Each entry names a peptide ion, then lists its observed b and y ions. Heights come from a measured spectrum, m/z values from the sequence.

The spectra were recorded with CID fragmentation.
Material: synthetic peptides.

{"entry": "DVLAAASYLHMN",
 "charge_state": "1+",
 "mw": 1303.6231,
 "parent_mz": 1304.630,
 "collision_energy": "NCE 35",
 "masses": [399.224,401.160,470.261,514.244,541.298,628.330,677.308,764.340,791.393,835.377,904.477,906.414,977.451,1041.536,1090.535,1172.577,1189.603],
 "heights": [1,6,1,8,3,3,5,9,8,7,19,7,7,78,5,100,12],
 "ann": ["b(4)","y(3)","b(5)","y(4)","b(6)","b(7)","y(5)","y(6)","b(8)","y(7)","b(9)","y(8)","y(9)","b(10)","y(10)","b(11)","y(11)"]}

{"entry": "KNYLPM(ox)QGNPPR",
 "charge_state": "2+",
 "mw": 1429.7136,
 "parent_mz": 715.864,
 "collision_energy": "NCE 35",
 "masses": [243.145,272.172,369.224,382.194,406.208,408.195,446.223,456.721,483.267,513.263,519.293,540.289,580.282,594.795,616.345,651.817,668.347,763.381,815.383,891.439,912.436,948.461,1025.520,1062.504,1159.556,1188.583,1256.609,1302.626],
 "heights": [4,1,19,1,3,1,1,10,2,4,22,5,1,1,2,6,4,1,2,2,100,1,15,13,1,11,1,10],
 "ann": ["b(2)","y(2)","y(3)","b(6)^2","b(3)","y(7)^2","b(7)^2","y(8)^2","y(4)","y(9)^2","b(4)","y(5)","b(10)^2","y(10)^2","b(5)","y(11)^2","y(6)","b(6)","y(7)","b(7)","y(8)","b(8)","y(9)","b(9)","b(10)","y(10)","b(11)","y(11)"]}

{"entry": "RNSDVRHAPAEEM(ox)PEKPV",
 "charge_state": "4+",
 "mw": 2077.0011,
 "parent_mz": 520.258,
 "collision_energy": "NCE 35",
 "masses": [215.139,237.109,271.151,285.168,289.151,343.234,345.181,358.183,358.686,368.860,411.874,423.207,433.223,450.883,454.888,468.742,472.277,473.210,487.729,503.900,523.247,535.940,536.251,552.786,569.329,572.279,574.282,579.265,603.293,607.292,617.308,641.307,654.315,681.829,716.365,728.380,755.347,803.406,845.407,865.439,868.394,904.436,932.442,974.450,1142.540,1213.577],
 "heights": [5,1,1,9,1,3,1,1,4,2,3,3,10,1,10,4,7,14,11,100,1,21,21,3,34,2,2,4,1,2,14,3,5,14,3,2,8,1,1,2,1,1,1,1,1,1],
 "ann": ["y(2)","b(4)^2","b(2)","y(5)^2","b(7)^3","y(3)","b(9)^3","b(3)","y(6)^2","b(10)^3","b(11)^3","y(7)^2","b(7)^2","y(12)^3","b(12)^3","b(8)^2","y(4)","b(4)","y(8)^2","b(13)^3","y(9)^2","y(14)^3","b(14)^3","b(10)^2","y(5)","b(5)","y(15)^3","b(15)^3","y(16)^3","y(11)^2","b(11)^2","y(17)^3","b(17)^3","b(12)^2","y(6)","b(6)","b(13)^2","y(14)^2","y(7)","b(7)","b(15)^2","y(16)^2","b(16)^2","y(8)","y(10)","y(11)"]}

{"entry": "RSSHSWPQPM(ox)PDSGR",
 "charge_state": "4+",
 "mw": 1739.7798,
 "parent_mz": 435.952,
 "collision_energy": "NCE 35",
 "masses": [160.090,166.090,175.119,232.140,244.140,247.786,266.130,278.135,280.137,319.172,322.823,331.172,355.174,371.175,388.174,404.186,419.701,434.199,468.231,470.879,474.879,483.731,499.889,503.889,531.252,532.257,555.263,593.769,605.775,637.285,654.301,678.288,741.343,755.331,775.340,783.841,966.454],
 "heights": [1,1,2,1,2,1,10,1,1,4,5,1,24,2,23,100,3,1,1,3,3,76,2,2,57,21,1,1,16,1,1,1,1,1,1,1,1],
 "ann": ["y(3)^2","b(3)^2","y(1)","y(2)","b(2)","b(6)^3","y(5)^2","b(5)^2","b(7)^3","y(3)","b(8)^3","b(3)","b(9)^3","b(6)^2","y(7)^2","b(10)^3","b(7)^2","y(4)","b(4)","y(12)^3","b(12)^3","b(8)^2","y(13)^3","b(13)^3","y(5)","b(9)^2","b(5)","y(10)^2","b(10)^2","y(11)^2","b(11)^2","y(6)","b(6)","b(13)^2","y(7)","b(14)^2","b(8)"]}

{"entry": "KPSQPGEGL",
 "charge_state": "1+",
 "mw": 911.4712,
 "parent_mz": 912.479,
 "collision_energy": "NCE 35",
 "masses": [313.187,375.187,441.246,472.240,538.298,595.320,600.299,687.331,724.362,781.384,784.384],
 "heights": [2,3,22,100,5,6,19,10,49,13,22],
 "ann": ["b(3)","y(4)","b(4)","y(5)","b(5)","b(6)","y(6)","y(7)","b(7)","b(8)","y(8)"]}

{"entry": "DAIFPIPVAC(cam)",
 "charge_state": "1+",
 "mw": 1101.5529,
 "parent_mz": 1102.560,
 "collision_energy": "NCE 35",
 "masses": [349.154,446.207,447.224,544.277,559.291,656.344,657.361,754.413,803.412,853.482,916.496,924.519,987.533],
 "heights": [1,100,8,4,2,94,28,3,80,95,11,72,5],
 "ann": ["y(3)","y(4)","b(4)","b(5)","y(5)","y(6)","b(6)","b(7)","y(7)","b(8)","y(8)","b(9)","y(9)"]}

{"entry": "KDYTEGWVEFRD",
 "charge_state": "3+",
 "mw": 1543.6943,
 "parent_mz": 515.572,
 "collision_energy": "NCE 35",
 "masses": [204.100,219.111,244.129,254.624,283.632,290.146,319.145,333.166,407.193,437.214,440.695,454.717,490.230,508.240,519.238,554.751,566.257,569.762,628.285,637.283,651.293,665.325,694.304,706.336,708.807,851.405,880.384,908.426,979.452,1108.495,1255.563],
 "heights": [1,1,4,1,9,4,1,44,3,36,62,6,50,3,1,19,100,3,5,8,2,38,9,58,9,6,37,1,8,1,1],
 "ann": ["b(3)^2","y(3)^2","b(2)","b(4)^2","y(4)^2","y(2)","b(5)^2","y(5)^2","b(3)","y(3)","b(7)^2","y(7)^2","b(8)^2","b(4)","y(8)^2","b(9)^2","y(4)","y(9)^2","b(10)^2","b(5)","y(10)^2","y(5)","b(6)","b(11)^2","y(11)^2","y(6)","b(7)","y(7)","b(8)","b(9)","b(10)"]}

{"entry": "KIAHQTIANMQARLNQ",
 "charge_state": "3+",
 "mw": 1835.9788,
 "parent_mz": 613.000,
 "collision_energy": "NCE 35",
 "masses": [242.186,261.119,289.674,301.174,313.223,340.198,365.204,374.203,396.740,430.724,432.259,450.282,487.745,489.280,523.264,530.305,554.800,578.341,579.806,601.342,618.830,630.330,654.348,679.389,694.359,729.400,732.399,762.889,788.941,792.473,798.407,845.962,854.949,860.441,863.510,974.484,977.553,1045.521,1108.593,1158.605,1236.652,1259.652,1307.689,1387.711],
 "heights": [2,3,1,1,1,2,2,4,6,6,7,4,4,12,6,14,18,12,12,86,2,3,9,4,3,21,15,6,21,6,7,100,28,8,6,5,4,3,1,1,1,1,1,1],
 "ann": ["b(2)","y(2)","b(5)^2","y(5)^2","b(3)","b(6)^2","y(6)^2","y(3)","b(7)^2","y(7)^2","b(8)^2","b(4)","y(8)^2","b(9)^2","y(9)^2","y(4)","b(10)^2","b(5)","y(10)^2","y(5)","b(11)^2","y(11)^2","b(12)^2","b(6)","y(12)^2","y(6)","b(13)^2","y(13)^2","b(14)^2","b(7)","y(14)^2","b(15)^2","y(15)^2","y(7)","b(8)","y(8)","b(9)","y(9)","b(10)","y(10)","b(11)","y(11)","b(12)","y(12)"]}